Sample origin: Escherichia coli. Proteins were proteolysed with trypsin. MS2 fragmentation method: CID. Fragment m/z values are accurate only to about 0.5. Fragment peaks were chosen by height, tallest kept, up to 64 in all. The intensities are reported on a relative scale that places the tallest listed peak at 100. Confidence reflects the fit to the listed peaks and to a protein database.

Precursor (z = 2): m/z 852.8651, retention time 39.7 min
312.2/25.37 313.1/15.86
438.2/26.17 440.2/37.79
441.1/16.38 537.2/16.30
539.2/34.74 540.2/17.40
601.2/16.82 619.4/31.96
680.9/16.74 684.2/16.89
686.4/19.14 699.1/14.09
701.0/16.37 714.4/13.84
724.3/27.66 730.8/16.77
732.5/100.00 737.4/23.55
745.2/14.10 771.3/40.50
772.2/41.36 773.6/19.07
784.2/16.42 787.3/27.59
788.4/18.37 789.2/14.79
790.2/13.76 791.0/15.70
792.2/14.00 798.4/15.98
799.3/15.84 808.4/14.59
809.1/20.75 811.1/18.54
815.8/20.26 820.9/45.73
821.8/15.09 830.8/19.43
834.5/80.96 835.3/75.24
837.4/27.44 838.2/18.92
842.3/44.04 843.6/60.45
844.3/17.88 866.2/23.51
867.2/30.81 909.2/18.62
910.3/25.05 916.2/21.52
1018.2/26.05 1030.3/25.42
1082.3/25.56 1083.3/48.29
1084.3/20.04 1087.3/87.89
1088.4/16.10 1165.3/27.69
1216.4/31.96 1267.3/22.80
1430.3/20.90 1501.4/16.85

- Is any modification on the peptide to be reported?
  Yes. Reportable: oxidation on M12.

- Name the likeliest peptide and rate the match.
  GTSDQEGGMASM[Oxidation]VYAGK [99%]

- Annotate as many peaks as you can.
  y4 = 438.2 | y5 = 537.2 | y6 = 684.2 | y7 = 771.3 | y8 = 842.3 | y10 = 1030.3 | y11 = 1087.3 | y12 = 1216.4 | y15++ = 773.6 | b13 = 1267.3 | b15 = 1501.4 | b6-NH3 = 601.2 | b10-H2O = 916.2 | parent-H2O++ = 843.6 | y11 iso1 = 1088.4

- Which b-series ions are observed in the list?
  b13 and b15.

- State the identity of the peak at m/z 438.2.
  At m/z 438.2: y4, corresponding to the last 4 residues (YAGK), charge 1+.